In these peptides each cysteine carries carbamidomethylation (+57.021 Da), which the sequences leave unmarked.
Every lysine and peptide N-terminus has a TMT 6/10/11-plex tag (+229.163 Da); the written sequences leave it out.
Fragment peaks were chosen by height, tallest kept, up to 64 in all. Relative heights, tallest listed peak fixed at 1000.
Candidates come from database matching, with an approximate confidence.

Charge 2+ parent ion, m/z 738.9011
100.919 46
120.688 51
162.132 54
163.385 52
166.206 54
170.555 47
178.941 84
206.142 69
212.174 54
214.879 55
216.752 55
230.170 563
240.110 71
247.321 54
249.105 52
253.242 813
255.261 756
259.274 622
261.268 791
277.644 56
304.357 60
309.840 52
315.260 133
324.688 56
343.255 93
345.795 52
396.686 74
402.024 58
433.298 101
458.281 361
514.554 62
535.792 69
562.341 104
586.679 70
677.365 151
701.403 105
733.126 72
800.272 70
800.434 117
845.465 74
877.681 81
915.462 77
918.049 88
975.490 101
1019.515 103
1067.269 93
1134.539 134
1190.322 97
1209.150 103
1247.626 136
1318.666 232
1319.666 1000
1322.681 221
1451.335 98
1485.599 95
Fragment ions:
230.170  whole tag
458.281  b_2
677.365  y_4
1134.539  y_8
315.260  a_1
800.434  b_5
562.341  y_3
1019.515  y_7
433.298  y_2
343.255  b_1
915.462  b_6
Ranking:
  LDVQDDEGK | 99%
Theoretical neutral mass: 1475.7873 Da
Explained intensity: 22%
Backbone bonds with an ion: 5 of 8
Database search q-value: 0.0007
From protein: Uncharacterized protein (MGAL_10B005399, A0A8B6FD06)
Residues: 391-399
Observed mass: 1475.788 Da
Order taken from the database: V3-D5, G8-K9

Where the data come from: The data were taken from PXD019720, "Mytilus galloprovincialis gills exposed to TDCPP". Material from Mytilus galloprovincialis was analysed. Sample conditions: run type: fraction series; material: gills; mixed conditions: control, solvent control (acetone) and TDCPP 10 µg/L at 7 and 28 days; extract: high pH reversed-phase peptide fraction; fraction: fraction 1. Proteolysis was carried out with trypsin. Mass spectrometer: LTQ Orbitrap Elite.